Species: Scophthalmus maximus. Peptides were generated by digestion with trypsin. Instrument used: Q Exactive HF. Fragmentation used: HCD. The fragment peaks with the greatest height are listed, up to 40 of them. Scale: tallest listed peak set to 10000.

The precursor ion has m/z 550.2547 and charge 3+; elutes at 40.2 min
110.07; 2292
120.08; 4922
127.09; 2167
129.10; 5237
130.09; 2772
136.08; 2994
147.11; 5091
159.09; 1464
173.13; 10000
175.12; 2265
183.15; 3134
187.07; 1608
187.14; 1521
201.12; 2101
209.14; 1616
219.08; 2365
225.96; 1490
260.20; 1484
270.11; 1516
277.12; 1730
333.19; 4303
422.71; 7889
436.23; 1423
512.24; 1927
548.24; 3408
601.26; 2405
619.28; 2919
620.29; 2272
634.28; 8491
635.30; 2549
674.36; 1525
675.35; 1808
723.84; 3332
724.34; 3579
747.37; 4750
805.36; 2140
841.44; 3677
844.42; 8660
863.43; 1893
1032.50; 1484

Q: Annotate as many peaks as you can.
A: 844.42: y7, 634.28: y5, 422.71: y7++, 129.10: y1-H2O, 147.11: y1, 747.37: y6, 333.19: y2, 548.24: b5, 619.28: b6, 130.09: y1-NH3, 601.26: b6-H2O, 219.08: b2, 512.24: int PLGDE, 187.07: int AD, 159.09: imm. W

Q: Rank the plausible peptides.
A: M(+15.99)ATEVAADPLGDEWK
Estimated probability: 99%

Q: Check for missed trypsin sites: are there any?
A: No missed sites.

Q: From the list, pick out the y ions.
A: y1, y2, y5, y6 and y7.